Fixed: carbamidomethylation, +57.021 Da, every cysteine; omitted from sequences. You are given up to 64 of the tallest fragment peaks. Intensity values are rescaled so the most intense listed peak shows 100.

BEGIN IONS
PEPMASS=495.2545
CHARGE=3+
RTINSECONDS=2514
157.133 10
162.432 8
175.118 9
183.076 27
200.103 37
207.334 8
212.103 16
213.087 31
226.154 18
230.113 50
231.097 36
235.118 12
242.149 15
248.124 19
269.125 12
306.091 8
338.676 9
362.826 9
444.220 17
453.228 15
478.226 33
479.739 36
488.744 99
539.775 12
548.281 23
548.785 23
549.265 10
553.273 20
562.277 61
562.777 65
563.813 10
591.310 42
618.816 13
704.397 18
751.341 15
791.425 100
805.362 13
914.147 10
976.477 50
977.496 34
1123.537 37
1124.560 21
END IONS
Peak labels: y2 +QT (248.124), b2 +PK (226.154), b6++ (338.676), b9++ +AGT (453.228), b10 +A (976.477), b10++ (488.744), b11 +F (1123.537), b11++ (562.277), b12++ +I (618.816), y2-H2O (230.113), y2-NH3 (231.097), b9-H2O++ (444.220), b10-H2O++ (479.739), b11-H2O++ (553.273), internal PH (235.118), internal IQ (242.149), b11++ 13C (562.777)
Putative peptide: PKPHSEAGTAFIQT
Reliability: 90%
Alternatives: none
Theoretical neutral mass: 1482.7467 Da; Explained intensity: 52%; Backbone bonds with an ion: 6 of 13; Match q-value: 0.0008; Neutral mass: 1482.742 Da; Termini: one end was not made by the enzyme; Residues whose order the peaks leave open: P1-K2, P3-E6, A7-T9, Q13-T14

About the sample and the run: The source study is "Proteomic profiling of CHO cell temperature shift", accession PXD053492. In terms of species, the sample is from Cricetulus griseus. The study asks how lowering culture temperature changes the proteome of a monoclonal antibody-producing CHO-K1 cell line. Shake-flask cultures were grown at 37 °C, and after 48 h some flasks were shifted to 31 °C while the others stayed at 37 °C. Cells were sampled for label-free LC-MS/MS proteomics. Proteolysis: trypsin. Setup: Orbitrap Eclipse, HCD.